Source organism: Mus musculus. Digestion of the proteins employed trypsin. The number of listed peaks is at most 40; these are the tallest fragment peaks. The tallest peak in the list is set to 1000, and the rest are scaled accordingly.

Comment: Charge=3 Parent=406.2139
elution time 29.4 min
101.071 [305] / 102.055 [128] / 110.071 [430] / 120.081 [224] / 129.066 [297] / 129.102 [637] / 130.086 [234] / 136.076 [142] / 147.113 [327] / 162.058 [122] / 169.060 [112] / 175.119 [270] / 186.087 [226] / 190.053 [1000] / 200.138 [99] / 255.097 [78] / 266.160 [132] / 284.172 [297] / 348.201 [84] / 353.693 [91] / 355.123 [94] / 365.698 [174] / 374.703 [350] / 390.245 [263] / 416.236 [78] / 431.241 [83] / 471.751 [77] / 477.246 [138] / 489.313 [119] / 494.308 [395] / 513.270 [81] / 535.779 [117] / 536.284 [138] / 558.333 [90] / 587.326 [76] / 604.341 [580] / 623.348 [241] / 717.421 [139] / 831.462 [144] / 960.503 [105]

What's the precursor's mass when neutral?
1215.620 Da, where the mass equals 3 times (m/z − 1.00728).

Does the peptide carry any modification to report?
Yes, as follows: formylation on S7.

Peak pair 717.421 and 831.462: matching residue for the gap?
Subtraction gives 114.041, which matches the residue mass of asparagine (N) (114.043).

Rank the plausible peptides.
AGQENIS(+27.99)VSKR (prob. 90%)

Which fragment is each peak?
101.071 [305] [a2] / 102.055 [128] [Imm-E] / 110.071 [430] [unassigned] / 120.081 [224] [unassigned] / 129.066 [297] [b2] / 129.102 [637] [unassigned] / 130.086 [234] [unassigned] / 136.076 [142] [unassigned] / 147.113 [327] [unassigned] / 162.058 [122] [unassigned] / 169.060 [112] [unassigned] / 175.119 [270] [y1] / 186.087 [226] [unassigned] / 190.053 [1000] [unassigned] / 200.138 [99] [unassigned] / 255.097 [78] [unassigned] / 266.160 [132] [unassigned] / 284.172 [297] [unassigned] / 348.201 [84] [unassigned] / 353.693 [91] [unassigned] / 355.123 [94] [unassigned] / 365.698 [174] [unassigned] / 374.703 [350] [unassigned] / 390.245 [263] [y3] / 416.236 [78] [y7++] / 431.241 [83] [unassigned] / 471.751 [77] [y8-H2O++] / 477.246 [138] [unassigned] / 489.313 [119] [y4] / 494.308 [395] [unassigned] / 513.270 [81] [unassigned] / 535.779 [117] [y9-H2O++] / 536.284 [138] [y9-H2O++ iso1] / 558.333 [90] [unassigned] / 587.326 [76] [unassigned] / 604.341 [580] [y5] / 623.348 [241] [unassigned] / 717.421 [139] [y6] / 831.462 [144] [y7] / 960.503 [105] [y8]